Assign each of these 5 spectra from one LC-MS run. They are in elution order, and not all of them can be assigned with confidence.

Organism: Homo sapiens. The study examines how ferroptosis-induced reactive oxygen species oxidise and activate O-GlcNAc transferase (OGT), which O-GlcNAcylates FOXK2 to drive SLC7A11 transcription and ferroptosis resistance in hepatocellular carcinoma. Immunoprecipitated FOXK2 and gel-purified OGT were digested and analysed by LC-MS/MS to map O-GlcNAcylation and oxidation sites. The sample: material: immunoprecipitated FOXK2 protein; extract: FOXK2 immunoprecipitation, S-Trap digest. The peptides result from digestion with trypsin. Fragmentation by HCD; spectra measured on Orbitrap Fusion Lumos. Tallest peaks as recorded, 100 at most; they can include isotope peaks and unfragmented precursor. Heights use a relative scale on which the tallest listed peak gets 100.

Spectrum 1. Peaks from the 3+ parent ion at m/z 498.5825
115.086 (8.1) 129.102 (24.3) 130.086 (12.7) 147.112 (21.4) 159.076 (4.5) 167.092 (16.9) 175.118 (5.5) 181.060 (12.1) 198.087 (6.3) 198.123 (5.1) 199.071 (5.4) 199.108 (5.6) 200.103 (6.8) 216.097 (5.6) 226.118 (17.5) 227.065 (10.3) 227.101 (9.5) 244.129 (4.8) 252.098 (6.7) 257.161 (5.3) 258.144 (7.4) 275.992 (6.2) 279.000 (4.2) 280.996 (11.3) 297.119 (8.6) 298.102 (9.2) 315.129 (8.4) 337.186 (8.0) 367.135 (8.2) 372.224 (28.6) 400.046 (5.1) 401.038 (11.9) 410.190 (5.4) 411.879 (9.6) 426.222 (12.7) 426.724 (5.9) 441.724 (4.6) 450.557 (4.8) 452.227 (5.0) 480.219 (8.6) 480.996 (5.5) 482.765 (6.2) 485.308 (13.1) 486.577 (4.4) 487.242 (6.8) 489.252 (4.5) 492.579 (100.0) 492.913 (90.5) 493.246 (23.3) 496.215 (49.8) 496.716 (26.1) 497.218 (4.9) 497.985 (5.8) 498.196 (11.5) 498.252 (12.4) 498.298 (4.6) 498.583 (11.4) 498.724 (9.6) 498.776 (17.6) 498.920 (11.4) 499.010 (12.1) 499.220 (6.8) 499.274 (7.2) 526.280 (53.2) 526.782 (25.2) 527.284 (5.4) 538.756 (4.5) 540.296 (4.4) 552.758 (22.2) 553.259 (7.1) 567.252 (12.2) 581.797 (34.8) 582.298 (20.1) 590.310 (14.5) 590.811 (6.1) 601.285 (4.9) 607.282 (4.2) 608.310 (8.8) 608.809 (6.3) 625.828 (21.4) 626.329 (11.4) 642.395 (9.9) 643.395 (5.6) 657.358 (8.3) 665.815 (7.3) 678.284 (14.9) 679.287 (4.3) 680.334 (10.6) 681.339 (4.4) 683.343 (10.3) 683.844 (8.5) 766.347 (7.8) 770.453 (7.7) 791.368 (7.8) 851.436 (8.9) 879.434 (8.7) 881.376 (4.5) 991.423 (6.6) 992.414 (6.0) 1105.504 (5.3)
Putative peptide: QDAQSLH(cam)GDIPQK
Assignment confidence: low, 60%
Other contenders: QDAQSLHGD(cam)IPQK (very low, 15%)
Same sequence; the site is what is uncertain.
Peak annotations, taking the likeliest candidate: 129.10 [y1-18], 130.09 [y1-17], 147.11 [y1], 198.12 [int. PQ-28], 200.10 [int. AQ], 216.10 [a2], 226.12 [int. PQ], 227.07 [b2-17], 257.16 [y2-18], 258.14 [y2-17], 297.12 [b3-18], 298.10 [b3-17], 315.13 [b3], 367.14 [int. H(cam)GD], 372.22 [y3], 410.19 [b7-18(2+)], 426.22 [y7(2+)], 426.72 [y7(2+) isotope], 452.23 [int. SLH(cam)G], 480.22 [int. LH(cam)GD], 482.77 [y8(2+)], 485.31 [y4], 492.58 [parent-18(3+)], 492.91 [parent-18(3+) isotope], 493.25 [parent-18(3+) 2nd isotope], 496.22 [b9-18(2+)], 496.72 [b9-18(2+) isotope], 497.22 [b9-18(2+) 2nd isotope], 498.58 [parent(3+)], 498.92 [parent(3+) isotope], 526.28 [y9(2+)], 526.78 [y9(2+) isotope], 527.28 [y9(2+) 2nd isotope], 552.76 [b10-18(2+)], 553.26 [b10-18(2+) isotope], 581.80 [y10-17(2+)], 582.30 [y10-17(2+) isotope], 590.31 [y10(2+)], 590.81 [y10(2+) isotope], 601.29 [b11-18(2+)], 625.83 [y11(2+)], 626.33 [y11(2+) isotope], 657.36 [y6], 683.34 [y12(2+)], 683.84 [y12(2+) isotope], 851.44 [y7], 991.42 [b9-18], 992.41 [b9-17]

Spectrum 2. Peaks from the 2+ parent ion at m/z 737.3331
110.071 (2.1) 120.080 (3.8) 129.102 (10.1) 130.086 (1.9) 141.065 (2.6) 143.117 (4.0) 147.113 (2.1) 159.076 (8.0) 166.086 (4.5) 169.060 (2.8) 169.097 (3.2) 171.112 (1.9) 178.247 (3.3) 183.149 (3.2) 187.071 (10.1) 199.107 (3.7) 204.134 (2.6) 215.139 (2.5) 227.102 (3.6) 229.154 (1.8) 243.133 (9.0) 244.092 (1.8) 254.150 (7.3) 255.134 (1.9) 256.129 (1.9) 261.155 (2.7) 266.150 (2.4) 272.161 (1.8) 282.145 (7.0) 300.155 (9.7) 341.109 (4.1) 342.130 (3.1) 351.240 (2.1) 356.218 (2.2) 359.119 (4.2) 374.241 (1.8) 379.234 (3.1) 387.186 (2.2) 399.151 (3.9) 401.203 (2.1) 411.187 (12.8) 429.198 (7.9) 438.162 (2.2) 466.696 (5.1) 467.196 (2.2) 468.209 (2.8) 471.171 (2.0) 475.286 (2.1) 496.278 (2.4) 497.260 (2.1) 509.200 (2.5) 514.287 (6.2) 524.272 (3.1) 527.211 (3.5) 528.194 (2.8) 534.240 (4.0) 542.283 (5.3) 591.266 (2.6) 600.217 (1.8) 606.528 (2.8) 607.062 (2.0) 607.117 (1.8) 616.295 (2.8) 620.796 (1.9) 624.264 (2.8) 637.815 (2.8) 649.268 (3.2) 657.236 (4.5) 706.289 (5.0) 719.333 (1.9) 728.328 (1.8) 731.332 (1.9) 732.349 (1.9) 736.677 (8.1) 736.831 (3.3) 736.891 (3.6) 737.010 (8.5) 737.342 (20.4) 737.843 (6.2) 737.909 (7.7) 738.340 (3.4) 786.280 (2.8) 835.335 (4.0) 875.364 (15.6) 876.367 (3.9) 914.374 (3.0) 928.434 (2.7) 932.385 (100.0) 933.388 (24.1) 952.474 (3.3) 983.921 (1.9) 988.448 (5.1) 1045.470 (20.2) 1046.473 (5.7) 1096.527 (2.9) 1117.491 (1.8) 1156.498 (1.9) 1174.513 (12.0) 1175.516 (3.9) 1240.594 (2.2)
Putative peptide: EGLELPED(cam)EEEK
Assignment confidence: low, 45%
Other contenders: EGLELPE(cam)DEEEK (very low, 15%); EGLELPEDE(cam)EEK (very low, 10%)
Same sequence; the site is what is uncertain.
Peak annotations, taking the likeliest candidate: 129.10 [y1-18], 130.09 [y1-17], 143.12 [int. GL-28], 147.11 [y1], 159.08 [a2], 169.06 [b2-18], 171.11 [int. GL], 187.07 [b2], 199.11 [int. PE-28], 215.14 [int. LE-28], 227.10 [int. PE], 243.13 [int. LE], 272.16 [a3], 282.15 [b3-18], 300.16 [b3], 356.22 [int. LEL], 387.19 [y3-18], 399.15 [int. PED(cam)], 401.20 [a4], 411.19 [b4-18], 429.20 [b4], 466.70 [y7(2+)], 467.20 [y7(2+) isotope], 514.29 [a5], 524.27 [b5-18], 528.19 [int. PED(cam)E], 534.24 [y4], 542.28 [b5], 657.24 [int. PED(cam)EE], 706.29 [y5], 728.33 [parent-18(2+)], 786.28 [int. PED(cam)EEE], 835.34 [y6], 914.37 [y7-18], 932.39 [y7], 933.39 [y7 isotope], 1045.47 [y8], 1046.47 [y8 isotope], 1156.50 [y9-18], 1174.51 [y9], 1175.52 [y9 isotope]

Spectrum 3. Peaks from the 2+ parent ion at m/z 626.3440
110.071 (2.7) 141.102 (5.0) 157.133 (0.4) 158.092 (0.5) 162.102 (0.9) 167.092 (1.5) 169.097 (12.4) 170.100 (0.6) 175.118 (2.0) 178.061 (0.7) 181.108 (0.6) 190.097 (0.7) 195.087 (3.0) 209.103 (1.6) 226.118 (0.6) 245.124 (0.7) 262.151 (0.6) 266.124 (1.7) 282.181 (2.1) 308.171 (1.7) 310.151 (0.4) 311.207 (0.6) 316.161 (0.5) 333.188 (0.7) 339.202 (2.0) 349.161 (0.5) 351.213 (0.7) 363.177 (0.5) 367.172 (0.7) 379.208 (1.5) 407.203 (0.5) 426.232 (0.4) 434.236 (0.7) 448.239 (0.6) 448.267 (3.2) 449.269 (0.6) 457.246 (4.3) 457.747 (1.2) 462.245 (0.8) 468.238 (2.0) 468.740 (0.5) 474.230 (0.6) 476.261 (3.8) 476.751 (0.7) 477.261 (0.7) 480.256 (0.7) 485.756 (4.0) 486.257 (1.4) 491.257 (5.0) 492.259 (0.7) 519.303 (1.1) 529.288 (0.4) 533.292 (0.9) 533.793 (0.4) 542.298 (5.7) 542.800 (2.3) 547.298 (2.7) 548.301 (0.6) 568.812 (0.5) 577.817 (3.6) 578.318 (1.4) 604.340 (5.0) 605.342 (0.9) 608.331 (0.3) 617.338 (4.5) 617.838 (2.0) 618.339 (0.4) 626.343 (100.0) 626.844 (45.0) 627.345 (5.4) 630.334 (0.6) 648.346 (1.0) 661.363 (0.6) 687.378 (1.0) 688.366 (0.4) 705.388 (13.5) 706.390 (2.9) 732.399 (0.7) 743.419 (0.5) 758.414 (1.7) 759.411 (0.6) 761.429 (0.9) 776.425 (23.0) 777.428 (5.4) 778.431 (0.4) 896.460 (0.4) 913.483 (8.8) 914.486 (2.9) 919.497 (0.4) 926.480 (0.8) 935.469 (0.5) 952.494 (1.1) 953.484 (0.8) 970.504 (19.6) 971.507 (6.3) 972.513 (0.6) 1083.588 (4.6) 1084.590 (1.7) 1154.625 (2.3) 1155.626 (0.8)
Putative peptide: PAIGHATLGTASR
Assignment confidence: high, 99%
Peak annotations: 110.07 [immonium H], 141.10 [a2], 158.09 [y1-17], 167.09 [int. GH-28], 169.10 [b2], 170.10 [b2 isotope], 175.12 [y1], 181.11 [int. HA-28], 195.09 [int. GH], 209.10 [int. HA], 245.12 [y2-17], 262.15 [y2], 266.12 [int. GHA], 282.18 [b3], 308.17 [int. IGH], 310.15 [int. HAT], 311.21 [a4], 316.16 [y3-17], 333.19 [y3], 339.20 [b4], 367.17 [int. GHAT], 379.21 [int. AIGH], 434.24 [y4], 448.24 [y9-18(2+)], 448.27 [a5], 449.27 [a5 isotope], 457.25 [y9(2+)], 457.75 [y9(2+) isotope], 474.23 [y5-17], 476.26 [b5], 476.75 [y10-18(2+)], 477.26 [b5 isotope], 485.76 [y10(2+)], 486.26 [y10(2+) isotope], 491.26 [y5], 492.26 [y5 isotope], 519.30 [a6], 529.29 [b6-18], 533.29 [y11-18(2+)], 533.79 [y11-18(2+) isotope], 542.30 [y11(2+)], 542.80 [y11(2+) isotope], 547.30 [b6], 548.30 [b6 isotope], 568.81 [y12-18(2+)], 577.82 [y12(2+)], 578.32 [y12(2+) isotope], 604.34 [y6], 605.34 [y6 isotope], 617.34 [parent-18(2+)], 617.84 [parent-18(2+) isotope], 618.34 [parent-18(2+) 2nd isotope], 626.34 [parent(2+)], 626.84 [parent(2+) isotope], 627.35 [parent(2+) 2nd isotope], 630.33 [b7-18], 648.35 [b7], 687.38 [y7-18], 688.37 [y7-17], 705.39 [y7], 706.39 [y7 isotope], 743.42 [b8-18], 758.41 [y8-18], 761.43 [b8], 776.43 [y8], 777.43 [y8 isotope], 778.43 [y8 2nd isotope], 896.46 [y9-17], 913.48 [y9], 914.49 [y9 isotope], 919.50 [b10], 952.49 [y10-18], 953.48 [y10-17], 970.50 [y10], 971.51 [y10 isotope], 972.51 [y10 2nd isotope], 1083.59 [y11], 1084.59 [y11 isotope], 1154.63 [y12], 1155.63 [y12 isotope]

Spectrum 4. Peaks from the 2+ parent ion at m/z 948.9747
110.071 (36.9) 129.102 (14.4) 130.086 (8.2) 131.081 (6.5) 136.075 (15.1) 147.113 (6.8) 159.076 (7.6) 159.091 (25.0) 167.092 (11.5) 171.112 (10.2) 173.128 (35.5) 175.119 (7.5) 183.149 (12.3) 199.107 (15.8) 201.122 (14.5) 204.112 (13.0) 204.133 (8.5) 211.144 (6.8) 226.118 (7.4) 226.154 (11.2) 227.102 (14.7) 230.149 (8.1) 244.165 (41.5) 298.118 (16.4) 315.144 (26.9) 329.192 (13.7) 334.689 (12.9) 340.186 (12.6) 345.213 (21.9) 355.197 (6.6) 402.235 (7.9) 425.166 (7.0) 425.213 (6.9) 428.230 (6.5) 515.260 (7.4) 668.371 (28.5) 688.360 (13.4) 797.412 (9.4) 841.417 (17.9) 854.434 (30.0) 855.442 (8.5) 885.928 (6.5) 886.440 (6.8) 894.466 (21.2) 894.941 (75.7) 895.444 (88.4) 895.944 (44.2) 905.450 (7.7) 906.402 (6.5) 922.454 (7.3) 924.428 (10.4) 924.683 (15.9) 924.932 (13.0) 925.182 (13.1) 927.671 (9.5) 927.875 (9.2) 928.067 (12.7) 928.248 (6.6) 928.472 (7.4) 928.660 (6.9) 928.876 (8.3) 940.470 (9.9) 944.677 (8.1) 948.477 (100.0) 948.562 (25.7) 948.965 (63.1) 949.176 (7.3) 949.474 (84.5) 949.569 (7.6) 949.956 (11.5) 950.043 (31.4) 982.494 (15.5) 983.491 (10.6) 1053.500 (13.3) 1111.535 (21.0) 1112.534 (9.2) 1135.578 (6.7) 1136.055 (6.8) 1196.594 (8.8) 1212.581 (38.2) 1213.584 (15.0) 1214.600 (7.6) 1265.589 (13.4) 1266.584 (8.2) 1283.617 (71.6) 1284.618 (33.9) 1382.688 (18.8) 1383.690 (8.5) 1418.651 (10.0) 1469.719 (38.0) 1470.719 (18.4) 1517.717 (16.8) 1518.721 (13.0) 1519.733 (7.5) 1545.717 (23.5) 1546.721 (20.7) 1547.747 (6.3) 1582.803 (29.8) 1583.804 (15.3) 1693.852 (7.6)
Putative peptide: WQLSVATEQPE(cam)LEGPR
Assignment confidence: low, 45%
Other contenders: WQLSVATEQPELE(cam)GPR (very low, 30%)
Same sequence; the site is what is uncertain.
Peak annotations, taking the likeliest candidate: 159.09 [immonium W], 175.12 [y1], 298.12 [b2-17], 315.14 [b2], 329.19 [y3], 428.23 [b3], 515.26 [b4], 854.43 [y7], 855.44 [y7 isotope], 982.49 [y8], 983.49 [y8 isotope], 1111.54 [y9], 1112.53 [y9 isotope], 1212.58 [y10], 1213.58 [y10 isotope], 1283.62 [y11], 1284.62 [y11 isotope], 1382.69 [y12], 1383.69 [y12 isotope], 1469.72 [y13], 1470.72 [y13 isotope], 1582.80 [y14], 1583.80 [y14 isotope]

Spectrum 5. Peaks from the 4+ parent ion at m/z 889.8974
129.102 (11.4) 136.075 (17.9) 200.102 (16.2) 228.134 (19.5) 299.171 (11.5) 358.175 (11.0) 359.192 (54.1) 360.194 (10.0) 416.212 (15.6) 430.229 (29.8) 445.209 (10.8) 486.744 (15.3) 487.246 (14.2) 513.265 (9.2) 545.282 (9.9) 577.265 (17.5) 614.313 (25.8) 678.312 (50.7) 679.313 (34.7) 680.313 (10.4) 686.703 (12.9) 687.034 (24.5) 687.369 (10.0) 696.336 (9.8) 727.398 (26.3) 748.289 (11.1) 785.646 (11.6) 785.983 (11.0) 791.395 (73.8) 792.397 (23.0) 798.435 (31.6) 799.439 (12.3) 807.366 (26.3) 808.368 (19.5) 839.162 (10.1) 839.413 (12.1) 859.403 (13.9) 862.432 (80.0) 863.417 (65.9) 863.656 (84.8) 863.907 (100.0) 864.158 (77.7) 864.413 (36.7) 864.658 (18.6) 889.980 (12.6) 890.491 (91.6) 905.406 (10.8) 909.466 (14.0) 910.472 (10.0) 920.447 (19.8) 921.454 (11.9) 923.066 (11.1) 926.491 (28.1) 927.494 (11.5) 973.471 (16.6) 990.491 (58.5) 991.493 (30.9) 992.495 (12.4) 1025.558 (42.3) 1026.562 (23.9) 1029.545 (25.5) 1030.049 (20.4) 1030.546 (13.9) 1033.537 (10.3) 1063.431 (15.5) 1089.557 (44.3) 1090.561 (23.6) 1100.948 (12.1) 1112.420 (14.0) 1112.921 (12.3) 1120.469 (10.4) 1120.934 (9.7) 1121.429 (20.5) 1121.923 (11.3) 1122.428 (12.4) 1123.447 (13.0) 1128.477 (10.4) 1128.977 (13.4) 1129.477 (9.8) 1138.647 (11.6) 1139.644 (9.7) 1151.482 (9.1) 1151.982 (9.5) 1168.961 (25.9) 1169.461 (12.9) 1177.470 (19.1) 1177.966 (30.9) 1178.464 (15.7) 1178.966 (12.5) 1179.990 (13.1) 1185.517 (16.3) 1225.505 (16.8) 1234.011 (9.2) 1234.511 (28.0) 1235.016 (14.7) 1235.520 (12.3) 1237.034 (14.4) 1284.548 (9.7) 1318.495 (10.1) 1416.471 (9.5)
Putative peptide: EAS(ph)GGDS(ph)PKDDSKPPYSYAQLIVQAITM(ox)APDK picked at isotope +1
Assignment confidence: low, 45%
Other contenders: EASGGDS(ph)PKDDS(ph)KPPYSYAQLIVQAITM(ox)APDK picked at isotope +1 (very low, 10%); EASGGDS(ph)PKDDSKPPYS(ph)YAQLIVQAITM(ox)APDK picked at isotope +1 (very low, 10%); EAS(ph)GGDSPKDDS(ph)KPPYSYAQLIVQAITM(ox)APDK picked at isotope +1 (very low, 5%)
Same sequence; the site is what is uncertain.
Peak annotations, taking the likeliest candidate: 129.10 [y1-18], 136.08 [immonium Y], 299.17 [int. VQA], 358.18 [int. PPY], 359.19 [y3], 360.19 [y3 isotope], 430.23 [y4], 445.21 [int. PPYS], 486.74 [y9-18(2+)], 487.25 [y9-18(2+) isotope], 513.27 [y5-64], 545.28 [y10(2+)], 577.27 [y5], 614.31 [y6-64], 678.31 [y6], 679.31 [int. PPYSYA], 680.31 [int. PPYSYA isotope], 727.40 [y7-64], 791.40 [y7], 792.40 [y7 isotope], 798.44 [y8-64], 799.44 [y8-64 isotope], 862.43 [y8], 926.49 [y9-64], 927.49 [y9-64 isotope], 973.47 [y9-17], 990.49 [y9], 991.49 [y9 isotope], 992.50 [y9 2nd isotope], 1025.56 [y10-64], 1026.56 [y10-64 isotope], 1089.56 [y10], 1090.56 [y10 isotope], 1112.42 [b20-17(2+)], 1112.92 [b20-17(2+) isotope], 1120.93 [b20(2+)], 1121.43 [b20(2+) isotope], 1121.92 [b20(2+) 2nd isotope], 1122.43 [b20(2+) 3rd isotope], 1128.48 [b21-98(2+)], 1128.98 [b21-98(2+) isotope], 1129.48 [b21-98(2+) 2nd isotope], 1138.65 [y11-64], 1139.64 [y11-64 isotope], 1168.96 [b21-17(2+)], 1169.46 [b21-17(2+) isotope], 1177.47 [b21(2+)], 1177.97 [b21(2+) isotope], 1178.46 [b21(2+) 2nd isotope], 1178.97 [b21(2+) 3rd isotope], 1225.51 [b22-17(2+)], 1234.01 [b22(2+)], 1234.51 [b22(2+) isotope], 1235.02 [b22(2+) 2nd isotope], 1235.52 [b22(2+) 3rd isotope], 1416.47 [b13-18]